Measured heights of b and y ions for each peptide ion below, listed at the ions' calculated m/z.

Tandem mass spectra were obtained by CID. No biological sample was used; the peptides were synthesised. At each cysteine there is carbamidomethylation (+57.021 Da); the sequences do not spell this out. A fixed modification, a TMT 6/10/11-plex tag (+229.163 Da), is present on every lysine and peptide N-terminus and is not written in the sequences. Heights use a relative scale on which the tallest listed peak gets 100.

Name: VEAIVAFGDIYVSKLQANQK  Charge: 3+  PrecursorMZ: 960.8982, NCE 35
329.239 8 b(1)
376.276 11 y(1)
458.281 29 b(2)
504.334 8 y(2)
529.318 37 b(3)
618.377 17 y(3)
642.402 54 b(4)
644.411 9 y(7)++
687.927 18 y(8)++
689.414 25 y(4)
737.461 17 y(9)++
741.471 49 b(5)
812.508 54 b(6)
817.473 26 y(5)
818.993 15 y(10)++
875.535 100 y(11)++
930.557 31 y(6)
933.048 29 y(12)++
961.559 3 y(13)++
976.069 11 b(14)++
1016.598 8 b(8)
1032.611 15 b(15)++
1035.093 26 y(14)++
1070.612 71 y(15)++
1096.640 40 b(16)++
1120.146 69 y(16)++
1131.625 55 b(9)
1176.688 15 y(17)++
1189.180 15 b(18)++
1212.207 25 y(18)++
1244.709 15 b(10)
1253.209 12 b(19)++
1276.728 32 y(19)++
1287.815 8 y(7)
1374.847 26 y(8)
1407.772 9 b(11)
1473.915 8 y(9)
1506.841 9 b(12)
1593.873 5 b(13)
1636.979 9 y(10)
1750.063 3 y(11)
1865.090 2 y(12)
1922.111 3 y(13)

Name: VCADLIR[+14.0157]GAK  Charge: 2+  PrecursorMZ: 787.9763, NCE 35
329.239 15 b(1)
376.276 9 y(1)
447.313 3 y(2)
489.269 10 b(2)
504.334 27 y(3)
508.327 5 y(7)++
536.313 4 b(7)++
543.845 2 y(8)++
560.306 6 b(3)
564.823 2 b(8)++
600.342 6 b(9)++
623.861 4 y(9)++
674.451 11 y(4)
675.333 100 b(4)
900.619 63 y(6)
901.501 49 b(6)
1015.646 16 y(7)
1071.618 10 b(7)
1086.683 8 y(8)
1128.640 1 b(8)
1199.677 4 b(9)
1246.714 22 y(9)

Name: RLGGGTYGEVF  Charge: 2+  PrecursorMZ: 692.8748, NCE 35
265.155 2 y(2)
386.271 3 b(1)
467.769 3 b(7)++
496.280 7 b(8)++
560.801 100 b(9)++
610.335 43 b(10)++
670.420 2 b(5)
771.467 1 b(6)
934.531 2 b(7)
991.552 2 b(8)
1120.595 13 b(9)
1219.663 2 b(10)

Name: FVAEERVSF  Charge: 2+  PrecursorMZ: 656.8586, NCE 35
253.118 6 y(2)
377.239 29 b(1)
476.307 29 b(2)
481.269 49 b(6)++
508.288 32 y(4)
530.803 9 b(7)++
547.344 30 b(3)
574.319 29 b(8)++
637.330 100 y(5)
676.387 99 b(4)
766.373 7 y(6)
805.429 31 b(5)
837.410 31 y(7)
936.479 42 y(8)

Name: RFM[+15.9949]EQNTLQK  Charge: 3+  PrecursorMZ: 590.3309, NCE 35
376.276 60 y(1)
416.758 80 y(5)++
504.334 100 y(2)
526.263 40 b(6)++
545.309 40 y(7)++
576.787 40 b(7)++
617.418 40 y(3)
633.329 40 b(8)++
697.358 40 b(9)++

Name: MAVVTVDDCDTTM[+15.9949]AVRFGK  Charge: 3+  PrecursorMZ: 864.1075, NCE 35
361.211 9 b(1)
376.276 9 y(1)
432.248 18 b(2)
531.316 18 b(3)
580.366 9 y(3)
628.355 27 y(9)++
630.385 18 b(4)
731.432 18 b(5)
736.467 9 y(4)
765.884 27 y(11)++
823.397 36 y(12)++
830.501 100 b(6)
945.528 18 b(7)
980.969 18 y(15)++
1030.503 18 y(16)++
1060.555 18 b(8)
1115.556 9 y(18)++
1335.612 18 b(10)

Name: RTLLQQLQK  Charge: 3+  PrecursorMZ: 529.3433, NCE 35
193.639 1 b(1)++
244.163 6 b(2)++
252.671 2 y(2)++
300.705 4 b(3)++
309.213 4 y(3)++
357.247 6 b(4)++
376.276 46 y(1)
386.271 2 b(1)
421.276 26 b(5)++
485.306 100 b(6)++
487.319 25 b(2)
493.813 1 y(6)++
504.334 73 y(2)
541.848 37 b(7)++
550.355 6 y(7)++
600.403 4 b(3)
605.877 33 b(8)++
617.418 43 y(3)
713.487 11 b(4)
745.477 16 y(4)
841.546 13 b(5)
873.536 2 y(5)
969.604 8 b(6)
1082.688 4 b(7)
1099.704 1 y(7)
1210.747 1 b(8)

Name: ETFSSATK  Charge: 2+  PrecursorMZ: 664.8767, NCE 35
318.200 1 y(4)++
359.213 71 b(1)
376.276 51 y(1)
460.260 45 b(2)
477.323 58 y(2)
485.774 2 y(7)++
548.361 38 y(3)
607.329 62 b(3)
635.393 80 y(4)
694.361 26 b(4)
722.425 78 y(5)
781.393 31 b(5)
852.430 26 b(6)
869.493 58 y(6)
953.478 40 b(7)
970.541 100 y(7)

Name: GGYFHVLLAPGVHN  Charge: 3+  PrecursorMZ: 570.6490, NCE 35
270.120 5 y(2)
369.188 1 y(3)
396.206 100 b(5)++
426.210 2 y(4)
445.740 59 b(6)++
502.282 50 b(7)++
507.276 5 b(3)
523.262 37 y(5)
528.801 3 y(10)++
558.824 50 b(8)++
594.299 66 y(6)
654.345 25 b(4)
671.379 8 b(11)++
683.867 1 y(12)++
707.383 36 y(7)
720.914 16 b(12)++
789.443 2 b(13)++
791.404 7 b(5)
820.468 32 y(8)
919.536 8 y(9)